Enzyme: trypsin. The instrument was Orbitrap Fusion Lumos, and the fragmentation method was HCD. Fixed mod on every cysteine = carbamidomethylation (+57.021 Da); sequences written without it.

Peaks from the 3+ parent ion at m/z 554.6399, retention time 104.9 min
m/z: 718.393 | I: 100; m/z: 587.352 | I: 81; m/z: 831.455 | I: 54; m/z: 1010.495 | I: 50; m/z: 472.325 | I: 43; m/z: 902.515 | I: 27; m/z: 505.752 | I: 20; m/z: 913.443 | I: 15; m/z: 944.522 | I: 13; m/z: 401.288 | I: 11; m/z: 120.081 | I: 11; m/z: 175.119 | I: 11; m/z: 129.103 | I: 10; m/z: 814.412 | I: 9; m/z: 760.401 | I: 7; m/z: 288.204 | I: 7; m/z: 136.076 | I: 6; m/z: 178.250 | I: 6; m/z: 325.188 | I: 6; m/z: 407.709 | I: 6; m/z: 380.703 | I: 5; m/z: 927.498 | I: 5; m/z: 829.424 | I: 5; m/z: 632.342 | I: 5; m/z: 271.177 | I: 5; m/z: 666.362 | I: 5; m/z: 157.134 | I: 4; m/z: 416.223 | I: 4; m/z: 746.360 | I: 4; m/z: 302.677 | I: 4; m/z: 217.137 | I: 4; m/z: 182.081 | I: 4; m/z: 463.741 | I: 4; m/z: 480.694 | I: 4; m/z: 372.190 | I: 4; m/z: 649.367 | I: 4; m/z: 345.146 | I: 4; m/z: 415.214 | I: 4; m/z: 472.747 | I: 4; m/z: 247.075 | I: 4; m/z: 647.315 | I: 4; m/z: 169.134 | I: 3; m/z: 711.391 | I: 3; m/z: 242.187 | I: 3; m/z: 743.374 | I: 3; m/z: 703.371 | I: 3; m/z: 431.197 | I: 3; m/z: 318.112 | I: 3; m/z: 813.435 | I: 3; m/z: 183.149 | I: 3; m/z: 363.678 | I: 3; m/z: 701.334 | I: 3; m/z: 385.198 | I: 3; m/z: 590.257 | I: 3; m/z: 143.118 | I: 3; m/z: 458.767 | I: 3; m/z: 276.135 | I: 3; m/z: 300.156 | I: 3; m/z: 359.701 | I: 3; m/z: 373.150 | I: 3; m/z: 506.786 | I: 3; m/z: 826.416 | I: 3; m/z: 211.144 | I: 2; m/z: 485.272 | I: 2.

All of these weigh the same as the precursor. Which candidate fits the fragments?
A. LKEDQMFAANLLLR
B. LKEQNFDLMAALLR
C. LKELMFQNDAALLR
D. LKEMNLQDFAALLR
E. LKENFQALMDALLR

E

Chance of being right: 0.99
Interpreted peaks:
y1 175.119
y2 288.204
y3 401.288
y4 472.325
y5 587.352
y6 718.393
y6++ 359.701
y8 902.515
b2 242.187
b4 485.272
b5 632.342
b6 760.401
b6++ 380.703
b7++ 416.223
b8 944.522
y2-NH3 271.177
y9-H2O++ 506.786
b6-NH3 743.374
b6-NH3++ 372.190
b7-H2O 813.435
b7-NH3 814.412
b7-NH3++ 407.709
b8-NH3 927.498
precursor++ 831.455
internal MD 247.075
internal FQ 276.135
internal DAL 300.156
internal MDA 318.112
internal ALMD 431.197
immonium F 120.081